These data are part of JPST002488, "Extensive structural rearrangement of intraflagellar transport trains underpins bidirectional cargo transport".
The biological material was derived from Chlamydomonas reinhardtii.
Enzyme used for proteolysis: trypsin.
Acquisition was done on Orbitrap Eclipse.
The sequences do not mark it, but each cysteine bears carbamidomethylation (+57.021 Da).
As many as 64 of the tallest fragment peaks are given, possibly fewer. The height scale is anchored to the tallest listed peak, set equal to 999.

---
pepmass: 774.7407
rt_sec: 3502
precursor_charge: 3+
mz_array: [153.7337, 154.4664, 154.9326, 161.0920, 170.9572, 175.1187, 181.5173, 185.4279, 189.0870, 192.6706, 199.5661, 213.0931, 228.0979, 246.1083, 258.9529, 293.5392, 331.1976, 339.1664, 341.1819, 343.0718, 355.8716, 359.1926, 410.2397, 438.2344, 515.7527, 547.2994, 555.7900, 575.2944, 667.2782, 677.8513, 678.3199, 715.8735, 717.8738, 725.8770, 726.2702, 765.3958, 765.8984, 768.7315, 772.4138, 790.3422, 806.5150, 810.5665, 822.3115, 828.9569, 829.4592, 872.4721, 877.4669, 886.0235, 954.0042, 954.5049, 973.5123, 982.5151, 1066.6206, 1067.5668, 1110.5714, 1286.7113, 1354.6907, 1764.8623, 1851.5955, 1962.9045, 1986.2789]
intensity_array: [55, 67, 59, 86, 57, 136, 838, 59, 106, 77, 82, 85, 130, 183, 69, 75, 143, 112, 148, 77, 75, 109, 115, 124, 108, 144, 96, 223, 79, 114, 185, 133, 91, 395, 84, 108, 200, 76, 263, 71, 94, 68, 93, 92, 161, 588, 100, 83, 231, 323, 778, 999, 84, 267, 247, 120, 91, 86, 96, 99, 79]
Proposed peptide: TSGLGYSIIRPGTLLDEPGGYR [very likely, 90%]
Elemental formula: C103H164N28O33; Calculated monoisotopic mass: 2321.2016 Da; Error: -0.6 ppm; Intensity explained: 50%
What each peak is:
982.5151	y18²⁺
973.5123	y18-H2O²⁺
872.4721	y16²⁺
954.5049	y17²⁺ iso1
1067.5668	y20²⁺
772.4138	y14²⁺
954.0042	y17²⁺
678.3199	y6
246.1083	b3
829.4592	y15²⁺ iso1
341.1819	b4-H2O
331.1976	a4
175.1187	y1
715.8735	y13²⁺
228.0979	b3-H2O
359.1926	b4
189.0870	b2
828.9569	y15²⁺
161.0920	a2
768.7315	prec-H2O³⁺